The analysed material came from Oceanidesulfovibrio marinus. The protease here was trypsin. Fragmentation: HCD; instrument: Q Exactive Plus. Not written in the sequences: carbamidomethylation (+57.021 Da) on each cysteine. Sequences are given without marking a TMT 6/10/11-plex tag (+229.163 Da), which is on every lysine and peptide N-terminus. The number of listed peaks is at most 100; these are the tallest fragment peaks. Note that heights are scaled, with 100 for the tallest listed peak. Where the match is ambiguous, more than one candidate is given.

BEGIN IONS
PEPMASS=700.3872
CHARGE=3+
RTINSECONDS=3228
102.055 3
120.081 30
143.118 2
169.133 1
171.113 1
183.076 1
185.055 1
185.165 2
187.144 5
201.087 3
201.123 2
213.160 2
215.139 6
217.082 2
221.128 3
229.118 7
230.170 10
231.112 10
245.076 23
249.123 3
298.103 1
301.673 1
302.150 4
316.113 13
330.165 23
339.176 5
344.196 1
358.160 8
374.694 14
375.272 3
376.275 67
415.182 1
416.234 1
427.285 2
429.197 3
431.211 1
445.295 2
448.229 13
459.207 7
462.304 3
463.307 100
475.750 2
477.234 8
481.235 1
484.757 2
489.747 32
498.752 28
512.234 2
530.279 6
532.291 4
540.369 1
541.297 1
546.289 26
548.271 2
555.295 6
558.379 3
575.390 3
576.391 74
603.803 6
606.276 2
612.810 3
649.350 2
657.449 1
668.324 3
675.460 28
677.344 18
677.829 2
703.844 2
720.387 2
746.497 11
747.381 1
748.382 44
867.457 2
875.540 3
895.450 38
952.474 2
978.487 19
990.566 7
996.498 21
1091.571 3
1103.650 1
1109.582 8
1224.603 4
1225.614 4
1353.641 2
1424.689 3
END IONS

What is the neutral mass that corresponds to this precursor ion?
2098.140 Da, calculated as (m/z − 1.00728) × 3.

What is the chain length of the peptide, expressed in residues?
15 residues long.

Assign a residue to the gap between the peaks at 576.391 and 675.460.
The distance between the peaks is 99.069, which fits the residue mass of valine (V), 99.068.

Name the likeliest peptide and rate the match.
GENFAFTIDEAVLSK
Match confidence: confident, 99%

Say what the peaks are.
y1 (376.275); y2 (463.307); y3 (576.391); y4 (675.460); y5 (746.497); y6 (875.540); y7 (990.566); y8 (1103.650); b2 (416.234); b3 (530.279); b4 (677.344); b5 (748.382); b6 (895.450); b7 (996.498); b8 (1109.582); b9 (1224.603); b10 (1353.641); b11 (1424.689); y2-H2O (445.295); y3-H2O (558.379); y4-H2O (657.449); b7-H2O (978.487); b8-H2O (1091.571); a4 (649.350); a5 (720.387); a6 (867.457); int. AV-CO (143.118); int. AV (171.113); int. EA-H2O (183.076); int. VL-CO (185.165); int. TI-CO (187.144); int. EA (201.087); int. LS (201.123); int. VL (213.160); int. TI (215.139); int. DE-CO (217.082); int. FT-CO (221.128); int. ID (229.118); int. FT-H2O (231.112); int. DE (245.076); int. FT (249.123); int. DEA-H2O (298.103); int. DEA (316.113); int. TID (330.165); int. IDE (358.160); int. DEAV (415.182); int. IDEA (429.197); int. TIDE (459.207); int. FTID (477.234); immonium E (102.055); immonium F (120.081); intact tag (230.170); b9 isotope (1225.614)

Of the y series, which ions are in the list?
y1, y2, y3, y4, y5, y6, y7 and y8.